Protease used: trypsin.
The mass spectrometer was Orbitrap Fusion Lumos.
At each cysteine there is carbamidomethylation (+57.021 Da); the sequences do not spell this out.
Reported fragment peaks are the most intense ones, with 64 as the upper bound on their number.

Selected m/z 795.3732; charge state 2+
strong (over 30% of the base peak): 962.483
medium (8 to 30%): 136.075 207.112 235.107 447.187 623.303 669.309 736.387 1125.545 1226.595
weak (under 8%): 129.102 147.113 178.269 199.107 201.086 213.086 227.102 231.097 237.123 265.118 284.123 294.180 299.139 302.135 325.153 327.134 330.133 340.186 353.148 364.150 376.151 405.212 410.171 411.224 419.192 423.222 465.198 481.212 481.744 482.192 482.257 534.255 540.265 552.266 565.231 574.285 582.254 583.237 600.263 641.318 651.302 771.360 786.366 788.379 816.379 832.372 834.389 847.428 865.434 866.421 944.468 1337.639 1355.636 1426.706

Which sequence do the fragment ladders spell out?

The precursor ion at m/z 795.3732 carries charge 2+, so its neutral mass is 1588.732 Da.

From the C-terminus, the y series, with water plus one proton (19.018) as its origin:
y1 147.113: +128.095 = K
y2 294.180: +147.067 = F
y3 423.222: +129.042 = E
y4 552.266: +129.044 = E
y5 623.303: +71.037 = A
y6 736.387: +113.084 = L/I
y7 865.434: +129.047 = E
y8 962.483: +97.049 = P
y9 1125.545: +163.062 = Y
y10 1226.595: +101.050 = T
y11 1355.636: +129.041 = E
Step from the last y ion to MH+: 234.10 = a mass that would fit A + Y, or F + S, or H + P

b-ion ladder, read starting at the N-terminus, from a single proton (1.007):
b2 235.107: +234.100 = a mass that would fit A + Y, or F + S, or H + P
b3 364.150: +129.043 = E
b4 465.198: +101.048 = T

Partial sequence: [234.100]ETYPELAEEFK. I and L are not distinguished.

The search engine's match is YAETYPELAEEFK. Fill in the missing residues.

The gap of 234.100 is YA, calculated 234.100.
The whole peptide comes to 1588.730 Da, against 1588.732 measured.

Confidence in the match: almost certain
Assigned peaks: [(147.11, "y(1)"), (294.18, "y(2)"), (423.22, "y(3)"), (552.27, "y(4)"), (623.30, "y(5)"), (736.39, "y(6)"), (865.43, "y(7)"), (962.48, "y(8)"), (481.74, "y(8)++"), (1125.55, "y(9)"), (1226.60, "y(10)"), (1355.64, "y(11)"), (235.11, "b(2)"), (364.15, "b(3)"), (465.20, "b(4)"), (129.10, "y(1)-H2O"), (405.21, "y(3)-H2O"), (534.26, "y(4)-H2O"), (944.47, "y(8)-H2O"), (447.19, "b(4)-H2O"), (207.11, "a(2)"), (786.37, "prec-H2O++"), (199.11, "int(PE-CO)"), (201.09, "int(AE)"), (213.09, "int(ET-H2O)"), (227.10, "int(PE)"), (231.10, "int(ET)"), (237.12, "int(TY-CO)"), (265.12, "int(TY)"), (284.12, "int(AET-H2O)"), (302.14, "int(AET)"), (340.19, "int(PEL)"), (411.22, "int(PELA)"), (540.27, "int(PELAE)"), (669.31, "int(PELAEE)"), (136.08, "Y immonium")]